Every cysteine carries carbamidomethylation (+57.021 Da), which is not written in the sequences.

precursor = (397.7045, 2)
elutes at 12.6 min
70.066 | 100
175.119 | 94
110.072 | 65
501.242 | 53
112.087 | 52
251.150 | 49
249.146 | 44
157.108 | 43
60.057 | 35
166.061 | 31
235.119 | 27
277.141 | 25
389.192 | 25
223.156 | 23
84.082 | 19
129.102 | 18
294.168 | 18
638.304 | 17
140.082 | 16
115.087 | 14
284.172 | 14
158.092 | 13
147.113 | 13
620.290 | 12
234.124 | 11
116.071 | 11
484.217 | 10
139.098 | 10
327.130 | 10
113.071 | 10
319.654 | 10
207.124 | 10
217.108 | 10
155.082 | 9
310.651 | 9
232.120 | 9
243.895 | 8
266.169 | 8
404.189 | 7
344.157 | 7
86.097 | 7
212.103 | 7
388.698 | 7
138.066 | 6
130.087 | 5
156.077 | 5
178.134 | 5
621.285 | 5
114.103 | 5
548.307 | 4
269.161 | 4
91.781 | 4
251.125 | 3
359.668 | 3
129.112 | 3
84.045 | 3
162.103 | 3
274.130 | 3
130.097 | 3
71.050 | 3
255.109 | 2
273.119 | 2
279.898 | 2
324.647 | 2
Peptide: RHPGGDR (prob. 0.98)
Modifications: none; Calculated monoisotopic mass: 793.3943 Da; Precursor mass error: +0.1 ppm; Intensity explained: 59%; Bond coverage: 4 of 6; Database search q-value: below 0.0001; From protein: La-related protein 1 (LARP1, Q6PKG0); Protein positions: 655-661; Organism: Homo sapiens
Marked peaks:
70.066 | 100 imm. P
175.119 | 94 y1
110.072 | 65 imm. H
501.242 | 53 y5
112.087 | 52 imm. R-NH3
251.150 | 49 ?
249.146 | 44 ?
157.108 | 43 y1-H2O
60.057 | 35 ?
166.061 | 31 ?
235.119 | 27 HP internal
277.141 | 25 b2-NH3
389.192 | 25 precursor-NH3 2+
223.156 | 23 ?
84.082 | 19 ?
129.102 | 18 ?
294.168 | 18 b2
638.304 | 17 y6
140.082 | 16 ?
115.087 | 14 ?
284.172 | 14 ?
158.092 | 13 y1-NH3
147.113 | 13 ?
620.290 | 12 b6
234.124 | 11 ?
116.071 | 11 ?
484.217 | 10 y5-NH3
139.098 | 10 ?
327.130 | 10 PGGD internal
113.071 | 10 ?
319.654 | 10 y6 2+
207.124 | 10 HP-CO internal
217.108 | 10 ?
155.082 | 9 PG internal
310.651 | 9 b6 2+
232.120 | 9 ?
243.895 | 8 ?
266.169 | 8 ?
404.189 | 7 y4
344.157 | 7 ?
86.097 | 7 ?
212.103 | 7 PGG internal
388.698 | 7 precursor-H2O 2+
138.066 | 6 ?
130.087 | 5 ?
156.077 | 5 ?
178.134 | 5 ?
621.285 | 5 ?
114.103 | 5 ?
548.307 | 4 ?
269.161 | 4 ?
91.781 | 4 ?
251.125 | 3 y5 2+
359.668 | 3 ?
129.112 | 3 a1
84.045 | 3 ?
162.103 | 3 ?
274.130 | 3 ?
130.097 | 3 ?
71.050 | 3 ?
255.109 | 2 ?
273.119 | 2 y2-NH3
279.898 | 2 ?
324.647 | 2 ?

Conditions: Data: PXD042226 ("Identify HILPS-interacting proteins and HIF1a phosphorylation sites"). Biological source: Homo sapiens. The study investigates how the hypoxia-induced long non-coding RNA HILPS promotes cell survival under hypoxia. Proteins bound to biotinylated sense HILPS RNA were compared with an antisense RNA control by pull-down and mass spectrometry. In a separate experiment, in vitro kinase reactions of recombinant GST-HIF1a with active PLK1 (T210D) or kinase-dead PLK1 (K82R) were analysed to map HIF1a phosphorylation sites. Experimental condition: material: in vitro kinase reaction (recombinant GST-HIF1a); treatment: kinase: PLK1 T210D (active). Proteins were digested with trypsin. The instrument was Q Exactive, and the fragmentation method was HCD.